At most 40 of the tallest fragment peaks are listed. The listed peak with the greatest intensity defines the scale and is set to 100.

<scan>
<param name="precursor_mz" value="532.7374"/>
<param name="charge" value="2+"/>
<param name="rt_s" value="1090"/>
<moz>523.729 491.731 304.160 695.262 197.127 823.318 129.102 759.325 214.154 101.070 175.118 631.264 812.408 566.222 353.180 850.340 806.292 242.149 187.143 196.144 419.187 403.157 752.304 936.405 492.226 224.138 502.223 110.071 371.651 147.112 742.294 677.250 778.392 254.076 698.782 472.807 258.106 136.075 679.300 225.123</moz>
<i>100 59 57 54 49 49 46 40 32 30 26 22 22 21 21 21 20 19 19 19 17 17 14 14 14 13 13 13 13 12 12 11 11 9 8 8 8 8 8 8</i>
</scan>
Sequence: QLQEM(+15.99)DER
P(correct): 99%
Elemental formula: C41H69N13O18S | Calculated mass: 1063.4604 Da | Share of listed intensity explained: 62% | Source protein: Formin-binding protein 1-like (FNBP1L, Q5T0N5) | Residues: 214-221 | Stretches of unproven order: none
Annotation:
101.070  a1
175.118  y1
214.154  a2
224.138  b2-H2O
225.123  b2-NH3
242.149  b2
258.106  int. QE
304.160  y2
353.180  b3-NH3
403.157  y6-H2O 2+
419.187  y3
502.223  y4-CH4SO
523.729  parent-H2O 2+
566.222  y4
631.264  y5-CH4SO
677.250  y5-H2O
695.262  y5
759.325  y6-CH4SO
806.292  y6-NH3
823.318  y6
936.405  y7

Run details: Species of origin: Homo sapiens. The enzyme used for digestion was trypsin. Frag. method: HCD.